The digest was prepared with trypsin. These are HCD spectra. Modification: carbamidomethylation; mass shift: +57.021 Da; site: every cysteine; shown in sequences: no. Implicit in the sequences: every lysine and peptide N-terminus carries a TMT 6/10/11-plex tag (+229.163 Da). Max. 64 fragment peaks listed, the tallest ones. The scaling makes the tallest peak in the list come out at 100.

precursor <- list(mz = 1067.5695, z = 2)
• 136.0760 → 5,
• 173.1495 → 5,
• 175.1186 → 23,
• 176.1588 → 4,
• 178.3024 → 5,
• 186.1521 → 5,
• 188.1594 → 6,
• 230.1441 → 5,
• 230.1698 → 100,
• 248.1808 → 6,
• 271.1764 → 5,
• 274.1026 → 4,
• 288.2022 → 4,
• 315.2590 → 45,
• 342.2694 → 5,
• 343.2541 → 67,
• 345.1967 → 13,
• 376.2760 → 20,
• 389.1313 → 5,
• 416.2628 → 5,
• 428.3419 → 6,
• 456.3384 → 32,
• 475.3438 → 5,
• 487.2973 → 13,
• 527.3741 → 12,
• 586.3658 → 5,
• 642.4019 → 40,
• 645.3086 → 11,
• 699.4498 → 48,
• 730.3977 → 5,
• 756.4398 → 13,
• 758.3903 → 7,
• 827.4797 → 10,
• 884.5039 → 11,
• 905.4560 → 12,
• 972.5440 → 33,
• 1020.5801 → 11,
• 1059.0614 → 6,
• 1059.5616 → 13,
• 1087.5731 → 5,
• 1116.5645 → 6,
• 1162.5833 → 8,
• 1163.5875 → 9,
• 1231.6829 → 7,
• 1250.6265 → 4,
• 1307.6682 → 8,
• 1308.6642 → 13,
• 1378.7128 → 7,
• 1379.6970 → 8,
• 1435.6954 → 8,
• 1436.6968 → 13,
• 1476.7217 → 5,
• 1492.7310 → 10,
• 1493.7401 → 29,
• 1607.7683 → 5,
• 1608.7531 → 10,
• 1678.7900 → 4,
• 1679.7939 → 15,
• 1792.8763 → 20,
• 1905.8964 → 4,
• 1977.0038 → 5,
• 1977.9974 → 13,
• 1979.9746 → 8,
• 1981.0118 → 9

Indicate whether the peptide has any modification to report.
None to report.

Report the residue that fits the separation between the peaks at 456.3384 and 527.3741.
A residue mass of 71.0371, that of alanine (A), matches the observed gap of 71.0357.

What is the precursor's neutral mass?
2133.124 Da, where the mass equals 2 times (m/z − 1.00728).

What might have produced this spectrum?
IIADNAGYDSADLVAQLR, probability 0.99

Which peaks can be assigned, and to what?
175.1186 [y1 +R], 288.2022 [y2 +L], 416.2628 [y3 +Q], 487.2973 [y4 +A], 586.3658 [y5 +V], 699.4498 [y6 +L], 972.5440 [y9 +SAD], 1087.5731 [y10 +D], 1250.6265 [y11 +Y], 1307.6682 [y12 +G], 1492.7310 [y14 +NA], 1607.7683 [y15 +D], 1678.7900 [y16 +A], 343.2541 [b1 +I], 456.3384 [b2 +I], 527.3741 [b3 +A], 642.4019 [b4 +D], 756.4398 [b5 +N], 827.4797 [b6 +A], 884.5039 [b7 +G], 1162.5833 [b9 +YD], 1435.6954 [b12 +SAD], 271.1764 [y2-17], 315.2590 [a1], 428.3419 [a2], 1059.0614 [prec-17^2], 274.1026 [int. DSA], 389.1313 [int. DSAD], 136.0760 [Y immonium], 230.1698 [cleaved tag], 1059.5616 [prec-17^2 13C], 1163.5875 [b9 13C], 1308.6642 [y12 13C], 1436.6968 [b12 13C]